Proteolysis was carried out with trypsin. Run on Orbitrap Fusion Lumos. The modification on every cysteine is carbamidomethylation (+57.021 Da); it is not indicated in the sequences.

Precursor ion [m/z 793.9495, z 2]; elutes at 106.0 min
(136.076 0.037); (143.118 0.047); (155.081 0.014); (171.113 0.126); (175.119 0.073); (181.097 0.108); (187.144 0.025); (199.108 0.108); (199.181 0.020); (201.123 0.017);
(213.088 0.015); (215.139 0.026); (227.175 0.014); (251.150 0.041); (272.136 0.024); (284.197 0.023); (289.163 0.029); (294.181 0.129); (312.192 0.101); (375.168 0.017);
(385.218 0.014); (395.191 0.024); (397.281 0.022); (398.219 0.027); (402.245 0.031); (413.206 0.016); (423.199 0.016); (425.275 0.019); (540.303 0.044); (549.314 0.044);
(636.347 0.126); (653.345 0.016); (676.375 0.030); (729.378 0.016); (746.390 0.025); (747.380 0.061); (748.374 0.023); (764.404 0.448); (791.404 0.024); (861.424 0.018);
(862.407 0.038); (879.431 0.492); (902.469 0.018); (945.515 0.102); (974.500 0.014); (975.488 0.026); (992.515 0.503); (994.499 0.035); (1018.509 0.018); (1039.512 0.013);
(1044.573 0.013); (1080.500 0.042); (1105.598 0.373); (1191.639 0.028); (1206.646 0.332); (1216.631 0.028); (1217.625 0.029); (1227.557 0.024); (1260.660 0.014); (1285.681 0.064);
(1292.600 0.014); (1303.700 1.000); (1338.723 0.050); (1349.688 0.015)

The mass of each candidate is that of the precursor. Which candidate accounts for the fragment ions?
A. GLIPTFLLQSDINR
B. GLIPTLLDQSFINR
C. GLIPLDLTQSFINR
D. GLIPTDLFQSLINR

B fits best. Matched b and y ions stand at 8 for A, 13 for B, 10 for C and 8 for D.

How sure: 99%
Fragment assignments: a2 = 143.118; b2 = 171.113; y1 = 175.119; int(PT-18) = 181.097; int(TL-28) = 187.144; int(PT) = 199.108; int(LI-28) = 199.181; int(TL) = 215.139; int(LI) = 227.175; y2-17 = 272.136; b3 = 284.197; y2 = 289.163; int(IPT-18) = 294.181; int(IPT) = 312.192; y3-17 = 385.218; y3 = 402.245; int(LIPT) = 425.275; int(PTLLD) = 540.303; y4 = 549.314; y5 = 636.347; y6-18 = 746.390; y6-17 = 747.380; y6 = 764.404; y7-18 = 861.424; y7-17 = 862.407; y7 = 879.431; y8-18 = 974.500; y8-17 = 975.488; y8 = 992.515; y9 = 1105.598; y10 = 1206.646; y11-18 = 1285.681; y11 = 1303.700